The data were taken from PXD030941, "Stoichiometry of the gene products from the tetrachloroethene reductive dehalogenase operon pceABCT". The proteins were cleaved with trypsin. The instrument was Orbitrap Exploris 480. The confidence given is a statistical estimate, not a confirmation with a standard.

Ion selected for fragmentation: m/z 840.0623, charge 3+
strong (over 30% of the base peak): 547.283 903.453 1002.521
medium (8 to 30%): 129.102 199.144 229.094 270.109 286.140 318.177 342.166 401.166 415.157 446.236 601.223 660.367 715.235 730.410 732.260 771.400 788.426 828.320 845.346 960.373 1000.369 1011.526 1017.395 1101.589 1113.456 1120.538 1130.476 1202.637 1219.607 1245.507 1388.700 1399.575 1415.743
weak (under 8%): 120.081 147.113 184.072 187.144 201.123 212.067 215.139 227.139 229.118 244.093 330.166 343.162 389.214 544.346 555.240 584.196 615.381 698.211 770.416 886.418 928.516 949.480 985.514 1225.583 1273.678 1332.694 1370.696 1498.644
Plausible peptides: {"NNGEADMIDGIDATVVDQITGAGNK": "99%"}
Chemical formula: C102H168N30O42S
Monoisotopic mass: 2517.1653 Da
Mass error: -0.1 ppm
Explained intensity: 82%
Backbone bonds with an ion: 20 of 24
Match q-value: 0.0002
Termini: one end was not made by the enzyme
Order not shown by the fragments: G3-E4, A5-D6, G23-N24
Fragment annotation: 129.102 = y1-H2O, 147.113 = y1, 187.144 = int IT-CO, 199.144 = int VV, 201.123 = int TV, 212.067 = b2-NH3, 215.139 = int IT, 229.094 = b2, 229.118 = int ID, 244.093 = int DQ, 286.140 = int IDG, 318.177 = y3, 343.162 = int VDQ, 389.214 = y4, 401.166 = int DGID, 415.157 = b4, 446.236 = y5, 547.283 = y6, 584.196 = b6-NH3, 601.223 = b6, 660.367 = y7, 715.235 = b7-NH3, 732.260 = b7, 770.416 = y8-H2O, 771.400 = y8-NH3, 788.426 = y8, 828.320 = b8-NH3, 845.346 = b8, 886.418 = y9-NH3, 903.453 = y9, 960.373 = b9, 1000.369 = b10-NH3, 1002.521 = y10, 1017.395 = b10, 1101.589 = y11, 1113.456 = b11-NH3, 1130.476 = b11, 1202.637 = y12, 1245.507 = b12, 1273.678 = y13, 1370.696 = y14-H2O, 1388.700 = y14, 1399.575 = b14-H2O, 1498.644 = b15-H2O